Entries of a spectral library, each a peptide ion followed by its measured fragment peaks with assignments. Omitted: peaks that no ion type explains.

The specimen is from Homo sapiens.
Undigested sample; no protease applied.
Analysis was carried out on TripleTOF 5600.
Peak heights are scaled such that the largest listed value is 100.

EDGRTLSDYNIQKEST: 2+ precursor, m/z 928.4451
1151.50 ... 100 b10
874.40 ... 86 b8
1392.65 ... 73 b12
1236.59 ... 69 a11
1264.59 ... 54 b11
1649.77 ... 32 b14
464.23 ... 30 y4
1631.77 ... 27 b14-H2O
1037.46 ... 26 b9
1364.65 ... 26 a12
1611.80 ... 25 y14
856.38 ... 22 b8-H2O
1133.49 ... 19 b10-H2O
1123.50 ... 16 a10
825.41 ... 14 b14^2
868.91 ... 11 b15^2
592.30 ... 10 y5
574.28 ... 10 y5-H2O
672.32 ... 9 b6
759.36 ... 9 b7
136.07 ... 8 imm Y
458.20 ... 7 b4
1718.80 ... 7 b15-H2O
982.47 ... 7 y8
741.35 ... 6 b7-H2O
1246.56 ... 6 b11-H2O
654.32 ... 6 b6-H2O
257.16 ... 6 internal QK
919.43 ... 6 precursor-H2O^2
802.41 ... 5 y7-NH3
575.27 ... 5 y5-NH3
1374.61 ... 5 b12-H2O
Posterior probability: 99%

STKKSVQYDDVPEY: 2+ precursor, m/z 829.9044
408.17 ... 100 y3
1251.63 ... 84 b11
227.10 ... 67 internal PE
1658.79 ... 57 precursor
293.11 ... 29 y2-H2O
1152.56 ... 19 b10
1233.61 ... 16 b11-H2O
1223.62 ... 9 a11
1134.55 ... 9 b10-H2O
390.16 ... 8 y3-H2O
759.43 ... 8 b7
311.12 ... 7 y2
1477.69 ... 6 b13
136.07 ... 6 imm Y
631.38 ... 5 b6
394.12 ... 5 internal YDD
532.31 ... 5 b5
507.24 ... 5 y4
922.51 ... 4 b8
613.36 ... 4 b6-H2O
182.08 ... 4 y1
1037.53 ... 3 b9
445.28 ... 3 b4
427.27 ... 3 b4-H2O
626.31 ... 2 b11^2
315.17 ... 2 internal SVQ
187.11 ... 2 internal SV
Posterior probability: 99%